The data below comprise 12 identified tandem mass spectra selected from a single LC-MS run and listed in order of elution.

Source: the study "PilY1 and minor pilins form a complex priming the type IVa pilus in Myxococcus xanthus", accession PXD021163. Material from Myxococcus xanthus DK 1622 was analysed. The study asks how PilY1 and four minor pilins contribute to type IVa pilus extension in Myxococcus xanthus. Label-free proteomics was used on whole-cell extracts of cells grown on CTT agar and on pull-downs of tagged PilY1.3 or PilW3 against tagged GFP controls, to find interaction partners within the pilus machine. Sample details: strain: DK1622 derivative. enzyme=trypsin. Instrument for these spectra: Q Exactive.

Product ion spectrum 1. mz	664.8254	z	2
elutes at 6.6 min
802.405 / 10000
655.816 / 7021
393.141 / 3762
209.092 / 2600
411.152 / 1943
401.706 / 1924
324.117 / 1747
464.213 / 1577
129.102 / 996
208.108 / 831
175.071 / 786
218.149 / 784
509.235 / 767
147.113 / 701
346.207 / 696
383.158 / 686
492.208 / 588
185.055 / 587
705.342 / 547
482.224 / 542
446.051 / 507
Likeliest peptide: QPDSVPSSGQGAAK
Estimated probability: 90%
Backbone bonds with an ion: 4 of 13
From protein: Lipoprotein (MXAN_5848, Q1D038)
Residues: 263-276
Fragment ions:
  147.113 y1 +K
  218.149 y2 +A
  346.207 y4 +GA
  802.405 y9
  401.706 y9++
  129.102 y1-H2O
  208.108 b2-H2O
  209.092 b2-NH3
  324.117 b3-NH3
  411.152 b4-NH3
  509.235 b5-H2O
  655.816 parent-H2O++
  175.071 internal SS

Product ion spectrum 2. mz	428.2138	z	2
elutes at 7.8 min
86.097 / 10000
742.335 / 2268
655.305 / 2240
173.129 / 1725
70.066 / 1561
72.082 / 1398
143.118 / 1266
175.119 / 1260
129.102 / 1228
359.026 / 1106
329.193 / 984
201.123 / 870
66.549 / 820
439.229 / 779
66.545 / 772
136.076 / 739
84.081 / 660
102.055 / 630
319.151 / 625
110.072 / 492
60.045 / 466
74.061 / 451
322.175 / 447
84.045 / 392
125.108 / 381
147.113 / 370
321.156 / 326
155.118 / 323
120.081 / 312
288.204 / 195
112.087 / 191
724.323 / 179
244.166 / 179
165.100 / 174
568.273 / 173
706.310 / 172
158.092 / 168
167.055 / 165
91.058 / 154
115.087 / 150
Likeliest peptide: LSSETYR
Estimated probability: 99%
Backbone bonds with an ion: 5 of 6
From protein: Signal peptide peptidase SppA, 36K type (sppA, Q1D9H3)
Residues: 275-281
Fragment ions:
  175.119 y1 +R
  439.229 y3 +TY
  568.273 y4 +E
  655.305 y5 +S
  742.335 y6 +S
  201.123 b2 +LS
  158.092 y1-NH3
  321.156 y2-NH3
  319.151 y5-H2O++
  724.323 y6-H2O
  173.129 a2
  60.045 immonium S
  74.061 immonium T
  84.045 immonium E-H2O
  86.097 immonium L/I
  102.055 immonium E
  112.087 immonium R-NH3
  136.076 immonium Y

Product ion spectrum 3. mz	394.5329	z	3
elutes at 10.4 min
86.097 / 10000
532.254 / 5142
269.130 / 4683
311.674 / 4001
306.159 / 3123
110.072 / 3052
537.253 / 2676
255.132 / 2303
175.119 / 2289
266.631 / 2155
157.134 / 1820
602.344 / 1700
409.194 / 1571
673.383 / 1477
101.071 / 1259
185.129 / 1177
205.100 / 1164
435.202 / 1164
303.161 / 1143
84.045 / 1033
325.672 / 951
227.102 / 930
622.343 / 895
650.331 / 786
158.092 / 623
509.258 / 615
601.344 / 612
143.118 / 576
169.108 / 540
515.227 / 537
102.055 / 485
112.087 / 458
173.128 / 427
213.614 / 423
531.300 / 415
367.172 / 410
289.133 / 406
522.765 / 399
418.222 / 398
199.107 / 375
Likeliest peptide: HRDQLPEMR
Estimated probability: 99%
Backbone bonds with an ion: 7 of 8
From protein: DNA-binding protein (MXAN_6998, Q1CWW2)
Residues: 130-138
Fragment ions:
  175.119 y1 +R
  306.159 y2 +M
  435.202 y3 +E
  532.254 y4 +P
  266.631 y4++
  522.765 y8++
  409.194 b3 +HRD
  205.100 b3++
  537.253 b4 +Q
  269.130 b4++
  650.331 b5 +L
  325.672 b5++
  158.092 y1-NH3
  289.133 y2-NH3
  515.227 y4-NH3
  509.258 a4
  622.343 a5
  199.107 internal PE-CO
  227.102 internal PE
  84.045 immonium E-H2O
  86.097 immonium L/I
  101.071 immonium Q
  102.055 immonium E
  110.072 immonium H
  112.087 immonium R-NH3

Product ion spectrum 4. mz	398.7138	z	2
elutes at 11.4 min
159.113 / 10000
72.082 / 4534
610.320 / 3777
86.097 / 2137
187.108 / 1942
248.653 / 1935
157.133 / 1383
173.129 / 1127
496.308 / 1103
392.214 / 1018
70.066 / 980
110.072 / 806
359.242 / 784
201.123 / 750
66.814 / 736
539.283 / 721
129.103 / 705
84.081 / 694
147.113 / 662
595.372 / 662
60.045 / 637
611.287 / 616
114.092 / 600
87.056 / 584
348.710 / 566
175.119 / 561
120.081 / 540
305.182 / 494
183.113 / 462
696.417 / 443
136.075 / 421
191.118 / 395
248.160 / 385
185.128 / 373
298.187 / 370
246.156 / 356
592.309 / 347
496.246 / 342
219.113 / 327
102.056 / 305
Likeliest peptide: SVAFSGTK
Estimated probability: 99%
Backbone bonds with an ion: 6 of 7
From protein: Lipoprotein (MXAN_2423, Q1D9N0)
Residues: 407-414
Fragment ions:
  147.113 y1 +K
  248.160 y2 +T
  305.182 y3 +G
  392.214 y4 +S
  539.283 y5 +F
  610.320 y6 +A
  187.108 b2 +SV
  129.103 y1-H2O
  592.309 y6-H2O
  60.045 a1
  159.113 a2
  191.118 internal AF-CO
  219.113 internal AF
  72.082 immonium V
  84.081 immonium K-NH3
  120.081 immonium F

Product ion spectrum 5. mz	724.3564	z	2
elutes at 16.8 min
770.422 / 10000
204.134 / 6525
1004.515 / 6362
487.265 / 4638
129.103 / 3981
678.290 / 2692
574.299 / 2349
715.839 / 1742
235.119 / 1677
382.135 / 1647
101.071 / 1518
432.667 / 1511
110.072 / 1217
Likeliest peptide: SGQGNPHPVSPWGK
Estimated probability: 90%
Backbone bonds with an ion: 5 of 13
From protein: Large ribosomal subunit protein uL2 (rplB, Q1D772)
Residues: 240-253
Fragment ions:
  204.134 y2 +GK
  487.265 y4 +PW
  574.299 y5 +S
  770.422 y7 +PV
  1004.515 y9 +PH
  678.290 b7
  129.103 y1-H2O
  715.839 parent-NH3++
  235.119 internal PH
  101.071 immonium Q
  110.072 immonium H

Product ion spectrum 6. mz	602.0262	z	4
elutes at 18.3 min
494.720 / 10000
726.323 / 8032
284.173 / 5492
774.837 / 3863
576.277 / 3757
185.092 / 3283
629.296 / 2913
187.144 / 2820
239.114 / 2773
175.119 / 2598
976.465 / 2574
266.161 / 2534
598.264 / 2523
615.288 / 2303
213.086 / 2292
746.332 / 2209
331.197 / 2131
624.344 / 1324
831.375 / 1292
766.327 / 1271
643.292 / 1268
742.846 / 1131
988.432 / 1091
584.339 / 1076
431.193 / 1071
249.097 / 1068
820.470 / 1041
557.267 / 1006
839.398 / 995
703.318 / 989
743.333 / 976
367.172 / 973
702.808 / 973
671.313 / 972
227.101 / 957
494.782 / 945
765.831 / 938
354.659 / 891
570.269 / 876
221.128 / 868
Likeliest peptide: ETFTHQLGSM[+15.9949]GSHSEALYEHK
Estimated probability: 90%
Backbone bonds with an ion: 9 of 20
From protein: Lipoprotein (MXAN_7023, Q1CWT7)
Residues: 597-617
Fragment ions:
  284.173 y2 +HK
  576.277 y4 +YE
  976.465 y8
  557.267 y9++ +H
  629.296 y11++ +GS
  702.808 y12++ +M[+15.9949]
  746.332 y13++ +S
  774.837 y14++ +G
  831.375 y15++ +L
  266.161 y2-H2O
  765.831 y14-H2O++
  766.327 y14-NH3++
  213.086 b2-H2O
  598.264 b5-H2O
  726.323 b6-H2O
  839.398 b7-H2O
  988.432 b18-NH3++
  239.114 internal TH
  367.172 internal THQ

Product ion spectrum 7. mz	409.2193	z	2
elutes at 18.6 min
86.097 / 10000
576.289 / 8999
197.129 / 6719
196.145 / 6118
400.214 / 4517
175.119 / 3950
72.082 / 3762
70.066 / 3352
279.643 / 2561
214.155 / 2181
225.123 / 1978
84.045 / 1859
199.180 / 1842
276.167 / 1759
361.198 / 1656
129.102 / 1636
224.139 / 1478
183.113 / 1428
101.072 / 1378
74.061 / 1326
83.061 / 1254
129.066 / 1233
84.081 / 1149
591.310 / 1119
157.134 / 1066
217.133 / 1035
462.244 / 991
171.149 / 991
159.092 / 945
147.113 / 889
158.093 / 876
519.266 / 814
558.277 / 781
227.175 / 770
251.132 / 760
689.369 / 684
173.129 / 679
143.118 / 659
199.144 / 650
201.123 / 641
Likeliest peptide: QLGGTWR
Estimated probability: 99%
Backbone bonds with an ion: 6 of 6
From protein: OmpA domain protein (MXAN_5042, Q1D2C6)
Residues: 214-220
Fragment ions:
  175.119 y1 +R
  361.198 y2 +W
  462.244 y3 +T
  519.266 y4 +G
  576.289 y5 +G
  689.369 y6 +L
  158.093 y1-NH3
  251.132 y4-H2O++
  558.277 y5-H2O
  279.643 y5-H2O++
  224.139 b2-H2O
  225.123 b2-NH3
  101.072 a1
  214.155 a2
  400.214 parent-H2O++
  74.061 immonium T
  84.045 immonium Q-NH3
  86.097 immonium L/I
  159.092 immonium W

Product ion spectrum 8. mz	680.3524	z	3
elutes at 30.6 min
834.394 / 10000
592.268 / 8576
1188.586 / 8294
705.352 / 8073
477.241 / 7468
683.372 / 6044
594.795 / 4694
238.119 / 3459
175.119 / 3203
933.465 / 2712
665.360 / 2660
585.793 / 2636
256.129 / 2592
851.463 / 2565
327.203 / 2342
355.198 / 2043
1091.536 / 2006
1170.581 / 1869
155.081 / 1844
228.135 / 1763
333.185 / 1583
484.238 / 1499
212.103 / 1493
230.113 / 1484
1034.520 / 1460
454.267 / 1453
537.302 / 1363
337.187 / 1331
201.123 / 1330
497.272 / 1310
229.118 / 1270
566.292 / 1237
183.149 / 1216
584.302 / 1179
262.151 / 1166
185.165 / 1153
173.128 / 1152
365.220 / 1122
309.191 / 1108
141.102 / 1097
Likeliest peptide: VSGPITQPAPGTVEIDSQSR
Estimated probability: 99%
Backbone bonds with an ion: 12 of 19
From protein: Outer membrane protein beta-barrel domain-containing protein (MXAN_5491, Q1D139)
Residues: 157-176
Fragment ions:
  175.119 y1 +R
  262.151 y2 +S
  477.241 y4 +SQ
  592.268 y5 +D
  705.352 y6 +I
  834.394 y7 +E
  933.465 y8 +V
  1034.520 y9 +T
  1091.536 y10 +G
  1188.586 y11 +P
  594.795 y11++
  454.267 b5
  683.372 b7 +TQ
  851.463 b9 +PA
  1170.581 y11-H2O
  585.793 y11-H2O++
  537.302 b6-H2O
  665.360 b7-H2O
  155.081 internal GP
  173.128 internal TV-CO
  201.123 internal TV
  212.103 internal TQ-H2O
  229.118 internal VE
  230.113 internal TQ
  238.119 internal PGT-H2O
  256.129 internal PGT
  355.198 internal SGPI
  484.238 internal PGTVE

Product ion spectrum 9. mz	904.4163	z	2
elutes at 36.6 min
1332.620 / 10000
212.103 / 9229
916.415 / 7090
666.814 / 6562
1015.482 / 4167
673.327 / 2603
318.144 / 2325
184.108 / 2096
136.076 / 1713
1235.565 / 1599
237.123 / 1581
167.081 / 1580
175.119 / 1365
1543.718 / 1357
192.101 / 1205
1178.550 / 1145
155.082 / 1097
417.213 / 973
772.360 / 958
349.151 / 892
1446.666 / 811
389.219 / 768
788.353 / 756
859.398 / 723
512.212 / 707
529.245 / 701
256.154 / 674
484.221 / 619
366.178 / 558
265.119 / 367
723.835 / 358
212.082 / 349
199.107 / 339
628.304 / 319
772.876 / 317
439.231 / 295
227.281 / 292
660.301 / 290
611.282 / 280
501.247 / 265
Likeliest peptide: YTPNPGYVGADSFTYR
Estimated probability: 99%
Backbone bonds with an ion: 12 of 15
From protein: Kelch motif/HYR domain protein (MXAN_6245, Q1CYZ9)
Residues: 1104-1119
Fragment ions:
  175.119 y1 +R
  439.231 y3 +TY
  673.327 y5 +SF
  788.353 y6 +D
  859.398 y7 +A
  916.415 y8 +G
  1015.482 y9 +V
  1178.550 y10 +Y
  1235.565 y11 +G
  1332.620 y12 +P
  666.814 y12++
  1446.666 y13 +N
  723.835 y13++
  1543.718 y14 +P
  772.360 y14++
  265.119 b2 +YT
  237.123 a2
  155.082 internal PG
  184.108 internal PN-CO
  199.107 internal TP
  212.103 internal PN
  318.144 internal PGY
  366.178 internal PNPG
  417.213 internal PGYV
  628.304 internal PNPGYV
  136.076 immonium Y

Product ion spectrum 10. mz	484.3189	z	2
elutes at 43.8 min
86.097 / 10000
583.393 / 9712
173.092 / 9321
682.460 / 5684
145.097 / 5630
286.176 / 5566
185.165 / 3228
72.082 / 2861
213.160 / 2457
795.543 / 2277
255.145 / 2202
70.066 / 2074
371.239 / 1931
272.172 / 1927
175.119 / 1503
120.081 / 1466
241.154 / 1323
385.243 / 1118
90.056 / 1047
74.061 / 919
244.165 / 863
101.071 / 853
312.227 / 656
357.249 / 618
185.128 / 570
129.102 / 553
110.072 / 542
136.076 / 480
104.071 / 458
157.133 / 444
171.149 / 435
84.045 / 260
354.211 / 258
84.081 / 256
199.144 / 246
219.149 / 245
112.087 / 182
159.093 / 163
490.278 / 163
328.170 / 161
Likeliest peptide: TALVVLVPR
Estimated probability: 99%
Backbone bonds with an ion: 6 of 8
From protein: Right handed beta helix domain-containing protein (MXAN_1632, Q1DBT9)
Residues: 167-175
Fragment ions:
  175.119 y1 +R
  272.172 y2 +P
  371.239 y3 +V
  583.393 y5 +VL
  682.460 y6 +V
  795.543 y7 +L
  173.092 b2 +TA
  286.176 b3 +L
  385.243 b4 +V
  255.145 y2-NH3
  354.211 y3-NH3
  74.061 a1
  145.097 a2
  357.249 a4
  157.133 internal AL-CO
  171.149 internal VV-CO
  185.128 internal AL
  185.165 internal LV-CO
  199.144 internal VV
  213.160 internal LV
  312.227 internal LVV
  70.066 immonium P
  72.082 immonium V
  86.097 immonium L/I
  112.087 immonium R-NH3

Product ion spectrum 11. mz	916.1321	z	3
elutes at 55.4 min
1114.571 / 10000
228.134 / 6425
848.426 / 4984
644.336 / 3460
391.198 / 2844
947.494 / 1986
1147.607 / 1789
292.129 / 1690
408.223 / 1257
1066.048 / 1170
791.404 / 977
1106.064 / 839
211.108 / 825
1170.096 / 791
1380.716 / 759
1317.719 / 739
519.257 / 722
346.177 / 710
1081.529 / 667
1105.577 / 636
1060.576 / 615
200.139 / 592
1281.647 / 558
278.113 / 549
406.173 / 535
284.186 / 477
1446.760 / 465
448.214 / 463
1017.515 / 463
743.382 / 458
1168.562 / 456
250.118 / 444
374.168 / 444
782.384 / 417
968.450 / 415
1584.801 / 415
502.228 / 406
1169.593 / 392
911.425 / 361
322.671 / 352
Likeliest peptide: LNYQPPGWSEKEGISLVGFPVSADR
Estimated probability: 99%
Backbone bonds with an ion: 14 of 24
From protein: DUF1302 domain-containing protein (MXAN_2659, Q1D8Z5)
Residues: 122-146
Fragment ions:
  448.214 y4
  644.336 y6 +PV
  322.671 y6++
  791.404 y7 +F
  848.426 y8 +G
  947.494 y9 +V
  1060.576 y10 +L
  1147.607 y11 +S
  1317.719 y13 +GI
  1446.760 y14 +E
  1017.515 y19++
  1066.048 y20++ +P
  1114.571 y21++ +P
  228.134 b2 +LN
  391.198 b3 +Y
  519.257 b4 +Q
  1106.064 y21-NH3++
  1169.593 y22-H2O++
  1170.096 y22-NH3++
  211.108 b2-NH3
  374.168 b3-NH3
  502.228 b4-NH3
  200.139 a2
  250.118 internal NY-CO
  278.113 internal NY
  292.129 internal YQ
  406.173 internal NYQ

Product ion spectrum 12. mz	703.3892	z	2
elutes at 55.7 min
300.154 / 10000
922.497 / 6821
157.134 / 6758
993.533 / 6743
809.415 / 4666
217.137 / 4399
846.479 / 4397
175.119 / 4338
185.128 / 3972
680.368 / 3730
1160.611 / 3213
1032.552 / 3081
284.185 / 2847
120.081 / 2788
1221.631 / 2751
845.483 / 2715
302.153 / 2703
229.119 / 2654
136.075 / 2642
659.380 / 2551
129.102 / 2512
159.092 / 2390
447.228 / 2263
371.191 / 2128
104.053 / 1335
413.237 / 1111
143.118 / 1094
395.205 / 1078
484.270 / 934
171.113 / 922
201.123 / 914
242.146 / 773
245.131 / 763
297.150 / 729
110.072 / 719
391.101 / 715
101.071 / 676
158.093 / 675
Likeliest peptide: AIDLALETLAGYR
Estimated probability: 99%
Backbone bonds with an ion: 8 of 12
From protein: Peptidase, M16 (Pitrilysin) family (MXAN_0792, Q1DE68)
Residues: 361-373
Fragment ions:
  175.119 y1 +R
  395.205 y3 +GY
  680.368 y6 +TLA
  809.415 y7 +E
  922.497 y8 +L
  993.533 y9 +A
  1221.631 y11 +DL
  185.128 b2 +AI
  300.154 b3 +D
  413.237 b4 +L
  484.270 b5 +A
  158.093 y1-NH3
  157.134 a2
  201.123 internal ID-CO
  229.119 internal ID
  136.075 immonium Y